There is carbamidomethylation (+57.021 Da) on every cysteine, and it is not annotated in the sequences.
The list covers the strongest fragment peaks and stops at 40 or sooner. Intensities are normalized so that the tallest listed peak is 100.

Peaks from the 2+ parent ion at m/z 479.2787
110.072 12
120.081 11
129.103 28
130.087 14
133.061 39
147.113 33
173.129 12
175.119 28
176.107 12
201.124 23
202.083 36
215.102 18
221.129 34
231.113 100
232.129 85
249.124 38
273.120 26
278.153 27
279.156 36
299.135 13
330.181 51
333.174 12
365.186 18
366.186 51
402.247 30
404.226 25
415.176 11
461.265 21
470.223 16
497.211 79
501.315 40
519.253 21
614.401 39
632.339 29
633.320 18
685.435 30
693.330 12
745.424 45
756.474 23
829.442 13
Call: SNAALVGAVR
Confidence: high, 99%
Molecular formula: C40H72N14O13; Theoretical neutral mass: 956.5403 Da; Precursor error: +2.6 ppm; Intensity explained: 21%; Backbone bonds with an ion: 6 of 9; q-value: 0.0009; Source protein: 2,3-bisphosphoglycerate-independent phosphoglycerate mutase (gpmI, Q2RLT9); Protein positions: 96-105; Protein's organism: Moorella thermoacetica; Peptide ends: one end was not made by the enzyme; Stretches of unproven order: S1-N2, G7-V9
Assignments: 175.12 -> y1; 202.08 -> b2; 273.12 -> b3; 402.25 -> y4; 501.32 -> y5; 614.40 -> y6; 685.44 -> y7; 756.47 -> y8

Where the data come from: Sampled organism(s): Moorella thermoacetica ATCC 39073. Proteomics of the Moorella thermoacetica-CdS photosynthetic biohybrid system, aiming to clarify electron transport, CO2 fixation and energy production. Sample conditions: strain: ATCC 39073. Proteins were digested with trypsin. These are HCD spectra acquired on Orbitrap Fusion Lumos.